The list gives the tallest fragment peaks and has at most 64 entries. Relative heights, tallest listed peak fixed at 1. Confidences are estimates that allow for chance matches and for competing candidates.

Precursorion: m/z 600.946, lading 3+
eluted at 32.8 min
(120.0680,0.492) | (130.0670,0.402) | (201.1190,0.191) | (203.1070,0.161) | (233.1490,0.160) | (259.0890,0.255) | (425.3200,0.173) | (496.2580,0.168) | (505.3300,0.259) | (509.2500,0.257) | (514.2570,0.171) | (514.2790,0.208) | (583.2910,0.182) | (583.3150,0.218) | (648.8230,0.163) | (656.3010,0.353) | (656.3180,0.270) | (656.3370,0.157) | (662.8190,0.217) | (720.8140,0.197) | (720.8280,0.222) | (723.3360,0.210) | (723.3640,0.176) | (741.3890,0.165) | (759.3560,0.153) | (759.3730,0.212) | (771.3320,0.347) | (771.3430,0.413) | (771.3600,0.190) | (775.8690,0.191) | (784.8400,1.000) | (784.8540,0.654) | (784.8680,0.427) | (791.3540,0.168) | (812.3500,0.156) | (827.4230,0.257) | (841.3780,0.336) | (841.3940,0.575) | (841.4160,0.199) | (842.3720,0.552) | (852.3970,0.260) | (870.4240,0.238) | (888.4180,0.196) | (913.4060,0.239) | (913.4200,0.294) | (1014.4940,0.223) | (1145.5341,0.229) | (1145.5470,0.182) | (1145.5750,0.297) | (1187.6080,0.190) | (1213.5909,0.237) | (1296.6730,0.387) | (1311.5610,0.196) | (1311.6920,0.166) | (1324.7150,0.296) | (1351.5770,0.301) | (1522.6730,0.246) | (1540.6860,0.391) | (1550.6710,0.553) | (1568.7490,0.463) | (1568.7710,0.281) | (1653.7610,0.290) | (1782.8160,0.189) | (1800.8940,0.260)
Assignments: y9 888.4180 | y12 1145.5341 | b4 514.2570 | b6 656.3370 | b7 771.3600 | b8 842.3720 | b9 913.4200 | b13 1296.6730 | b13++ 648.8230 | b17 1653.7610 | b17++ 827.4230 | y2-H2O 259.0890 | y9-H2O 870.4240 | b4-H2O 496.2580
Leading candidate: RDLEAADAAALQAGNGEE
Chance of being right: 0.90
Intensity explained: 20%; Source protein: Retinol dehydrogenase 10 (RDH10, Q8IZV5); Residues: 85-102; Taxon: Homo sapiens; Stretches of unproven order: R1-E4, A10-A13, G14-E17

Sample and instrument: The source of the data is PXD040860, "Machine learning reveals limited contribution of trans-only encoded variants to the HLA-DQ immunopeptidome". The sample derives from Homo sapiens. Experimental condition: run type: fraction series; strain: IHW09060; material: HLA-homozygous B lymphoblastoid cells; medium: RPMI with 15% fetal bovine serum and sodium pyruvate; extract: HLA-DQ-bound peptides (SPVL3 antibody affinity eluate); fraction: RP-HPLC fraction 23. Was there a digestion step? No, the peptides were measured without protease treatment. Spectrometer: TripleTOF 5600.